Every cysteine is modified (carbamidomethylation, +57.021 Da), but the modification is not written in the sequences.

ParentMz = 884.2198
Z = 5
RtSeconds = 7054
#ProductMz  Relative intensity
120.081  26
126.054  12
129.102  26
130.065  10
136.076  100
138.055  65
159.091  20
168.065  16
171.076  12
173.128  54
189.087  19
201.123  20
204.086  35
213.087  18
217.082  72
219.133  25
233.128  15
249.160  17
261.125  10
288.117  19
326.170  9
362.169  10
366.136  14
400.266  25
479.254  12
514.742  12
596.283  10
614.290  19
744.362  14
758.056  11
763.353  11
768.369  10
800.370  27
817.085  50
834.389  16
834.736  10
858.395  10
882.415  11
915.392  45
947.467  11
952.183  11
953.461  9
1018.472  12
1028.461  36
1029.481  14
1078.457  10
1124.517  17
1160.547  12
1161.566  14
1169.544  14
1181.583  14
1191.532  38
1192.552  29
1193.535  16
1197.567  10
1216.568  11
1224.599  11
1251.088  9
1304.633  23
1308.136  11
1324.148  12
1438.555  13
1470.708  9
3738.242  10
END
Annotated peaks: 614.290 -> y5 | 800.370 -> y6 | 915.392 -> y7 | 1028.461 -> y8 | 514.742 -> y8++ | 1191.532 -> y9 | 596.283 -> y9++ | 1304.633 -> y10 | 217.082 -> b2 | 288.117 -> b3 | 1224.599 -> b22++ | 129.102 -> y1-H2O | 189.087 -> a2 | 326.170 -> internal PDL | 136.076 -> immonium Y | 159.091 -> immonium W
Peptide matches:
* TDAPDLPEENQAREGYRAIAYSSLSQSYLYIDWTDNHK	tentative, 60%
Measured neutral mass: 4416.063 Da

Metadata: Species of origin: Homo sapiens. The peptides result from digestion with trypsin. Tandem mass spectra were obtained on LTQ Orbitrap Elite by means of HCD fragmentation.